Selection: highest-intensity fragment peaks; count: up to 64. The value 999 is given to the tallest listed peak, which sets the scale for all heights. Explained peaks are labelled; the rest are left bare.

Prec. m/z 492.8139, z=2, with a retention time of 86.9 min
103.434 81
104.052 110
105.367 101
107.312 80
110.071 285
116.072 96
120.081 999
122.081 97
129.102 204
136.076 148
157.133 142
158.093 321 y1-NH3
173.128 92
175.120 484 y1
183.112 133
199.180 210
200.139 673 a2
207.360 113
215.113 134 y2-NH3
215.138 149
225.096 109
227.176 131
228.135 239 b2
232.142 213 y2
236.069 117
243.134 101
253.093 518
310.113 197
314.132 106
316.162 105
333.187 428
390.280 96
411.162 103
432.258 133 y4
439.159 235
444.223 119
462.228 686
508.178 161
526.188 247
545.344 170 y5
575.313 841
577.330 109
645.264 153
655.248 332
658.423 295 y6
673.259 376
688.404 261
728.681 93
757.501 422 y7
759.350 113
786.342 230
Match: NIVILISGR [very high, 99%]
Monoisotopic mass: 983.6128 Da | Precursor error: +0.5 ppm | Matched intensity: 25% | Cleavages seen: 6 of 8 | Taxon: Cupriavidus metallidurans | Order not fixed by the main ion series: N1-I2, I6-S7

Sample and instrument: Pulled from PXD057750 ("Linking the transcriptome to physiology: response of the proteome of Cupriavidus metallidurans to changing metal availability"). The sample under study is from Cupriavidus metallidurans CH34. Recorded for this sample: medium: Tris-buffered mineral salt medium with sodium gluconate. The proteins had been digested by trypsin. Recorded with HCD fragmentation (instrument: Orbitrap Exploris 480).